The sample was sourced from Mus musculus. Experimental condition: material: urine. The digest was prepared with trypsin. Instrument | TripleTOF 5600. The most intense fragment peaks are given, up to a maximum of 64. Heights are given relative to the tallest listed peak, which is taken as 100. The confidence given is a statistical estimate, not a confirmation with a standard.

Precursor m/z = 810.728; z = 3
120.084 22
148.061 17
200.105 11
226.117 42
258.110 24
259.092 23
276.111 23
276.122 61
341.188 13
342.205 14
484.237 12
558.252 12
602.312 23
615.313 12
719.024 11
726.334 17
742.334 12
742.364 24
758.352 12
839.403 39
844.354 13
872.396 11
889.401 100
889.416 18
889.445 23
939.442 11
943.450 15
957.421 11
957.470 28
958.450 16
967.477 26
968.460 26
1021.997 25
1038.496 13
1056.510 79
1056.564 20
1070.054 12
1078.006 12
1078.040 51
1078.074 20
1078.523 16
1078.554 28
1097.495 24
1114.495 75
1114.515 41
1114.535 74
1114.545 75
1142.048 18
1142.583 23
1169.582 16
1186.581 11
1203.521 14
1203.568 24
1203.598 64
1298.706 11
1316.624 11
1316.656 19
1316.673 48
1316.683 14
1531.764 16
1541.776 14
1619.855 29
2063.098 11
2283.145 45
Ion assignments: {"148.061": "y1 +E", "276.122": "y2 +Q", "889.416": "y7", "1114.515": "y9 +PQ", "200.105": "b2 +AQ", "844.354": "b8", "957.470": "b9 +I", "1056.510": "b10 +V", "1203.598": "b11 +F", "1316.673": "b12 +L", "1541.776": "b14 +PQ", "1078.040": "b19²⁺", "2283.145": "b20 +Q", "1142.048": "b20²⁺", "258.110": "y2-H2O", "259.092": "y2-NH3", "872.396": "y7-NH3", "1097.495": "y9-NH3", "1021.997": "y17-H2O²⁺", "1078.523": "y18-H2O²⁺", "939.442": "b9-H2O", "1038.496": "b10-H2O", "1186.581": "b11-NH3"}
First choice: AQGLTEEDIVFLPQPDKC[+57.0215]IQE
Confidence: high
Modified residues: carbamidomethylation on C18
Molecular formula: C106H168N26O37S
Calculated monoisotopic mass: 2429.1784 Da
Explained intensity: 40%
Cleavages seen: 9 of 20
Protein: Prostaglandin-H2 D-isomerase (Ptgds, O09114)
Residues: 169-189
Protein's organism: Mus musculus
Neutral mass: 2429.162 Da
Stretches of unproven order: A1-Q2, G3-D8, P13-Q14, P15-I19